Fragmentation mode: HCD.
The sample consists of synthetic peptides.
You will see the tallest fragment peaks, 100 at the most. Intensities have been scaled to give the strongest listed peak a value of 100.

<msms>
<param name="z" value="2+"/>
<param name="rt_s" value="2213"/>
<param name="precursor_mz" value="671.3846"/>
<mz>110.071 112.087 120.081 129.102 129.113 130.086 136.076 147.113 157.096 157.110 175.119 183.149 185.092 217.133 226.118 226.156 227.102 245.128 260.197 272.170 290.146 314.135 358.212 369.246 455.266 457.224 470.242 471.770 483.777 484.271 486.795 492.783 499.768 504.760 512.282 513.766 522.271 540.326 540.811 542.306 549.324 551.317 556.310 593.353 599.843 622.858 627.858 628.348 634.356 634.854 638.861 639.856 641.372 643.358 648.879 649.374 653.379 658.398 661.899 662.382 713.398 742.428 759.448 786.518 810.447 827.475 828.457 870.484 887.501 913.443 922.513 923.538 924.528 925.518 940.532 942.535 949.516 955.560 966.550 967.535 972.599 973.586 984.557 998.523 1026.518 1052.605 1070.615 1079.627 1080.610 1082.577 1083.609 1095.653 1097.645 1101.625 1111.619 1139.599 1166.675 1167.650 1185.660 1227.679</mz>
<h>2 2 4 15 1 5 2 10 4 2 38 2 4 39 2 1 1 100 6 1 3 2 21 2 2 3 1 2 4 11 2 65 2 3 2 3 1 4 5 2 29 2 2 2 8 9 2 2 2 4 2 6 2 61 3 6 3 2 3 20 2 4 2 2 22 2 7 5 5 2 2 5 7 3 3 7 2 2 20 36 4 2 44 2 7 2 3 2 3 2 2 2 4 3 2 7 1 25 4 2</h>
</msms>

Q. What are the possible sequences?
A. PFLPGATVLRDR
Conf.: very strong

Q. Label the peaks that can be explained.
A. 112.087 = immonium R-NH3; 120.081 = immonium F; 129.113 = immonium R; 157.110 = y1-H2O; 175.119 = y1; 217.133 = a2; 226.118 = internal PGA; 245.128 = b2; 290.146 = y2; 358.212 = b3; 455.266 = b4; 483.777 = y9-H2O++; 484.271 = y9-NH3++; 492.783 = y9++; 512.282 = b5; 540.811 = y10-NH3++; 542.306 = y4-NH3; 549.324 = y10++; 622.858 = y11++; 641.372 = y5-NH3; 658.398 = y5; 662.382 = parent-H2O++; 759.448 = y6; 870.484 = y8-NH3; 887.501 = y8; 966.550 = y9-H2O; 967.535 = y9-NH3; 984.557 = y9; 1079.627 = y10-H2O; 1080.610 = y10-NH3; 1097.645 = y10; 1167.650 = b11; 1227.679 = y11-NH3

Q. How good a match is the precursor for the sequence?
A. From the calculated m/z, 671.3855, an error of -1.4 ppm follows.